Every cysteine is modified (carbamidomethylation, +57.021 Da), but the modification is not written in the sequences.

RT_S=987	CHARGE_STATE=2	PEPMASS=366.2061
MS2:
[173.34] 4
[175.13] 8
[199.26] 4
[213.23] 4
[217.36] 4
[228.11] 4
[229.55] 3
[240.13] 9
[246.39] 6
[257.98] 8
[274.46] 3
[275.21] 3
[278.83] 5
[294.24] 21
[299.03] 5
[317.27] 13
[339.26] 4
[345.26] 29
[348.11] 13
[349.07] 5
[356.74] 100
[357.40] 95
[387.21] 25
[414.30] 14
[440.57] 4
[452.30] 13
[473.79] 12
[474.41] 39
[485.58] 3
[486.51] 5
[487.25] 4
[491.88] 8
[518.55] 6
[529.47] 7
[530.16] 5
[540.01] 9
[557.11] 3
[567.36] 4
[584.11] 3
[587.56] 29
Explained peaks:
| m/z | ion |
|---|---|
| 175.13 | y1 |
| 246.39 | y2 |
| 345.26 | y3 |
| 474.41 | y4 |
| 587.56 | y5 |
| 294.24 | y5(2+) |
| 387.21 | b4 |
| 240.13 | b3-18 |
| 356.74 | parent-18(2+) |
Proposed peptides:
- GSLEVAR (probable)
Error: +0.4 ppm | Backbone bonds with an ion: 5 of 6 | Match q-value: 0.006 | Precursor neutral mass: 730.398 Da | Residues whose order the peaks leave open: G1-S2

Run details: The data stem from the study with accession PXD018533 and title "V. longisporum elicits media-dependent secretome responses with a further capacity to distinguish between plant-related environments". Source organism: Verticillium longisporum. Recorded for this sample: strain: Vl43; material: culture supernatant (exoproteome); medium: simulated xylem medium; time: 4 days in test medium after 4 days pre-culture. The proteins were cleaved with trypsin. The measurements used LTQ Orbitrap Velos as the mass spectrometer and CID for fragmentation. Fragments were measured at unit resolution, so match them within 0.5 m/z.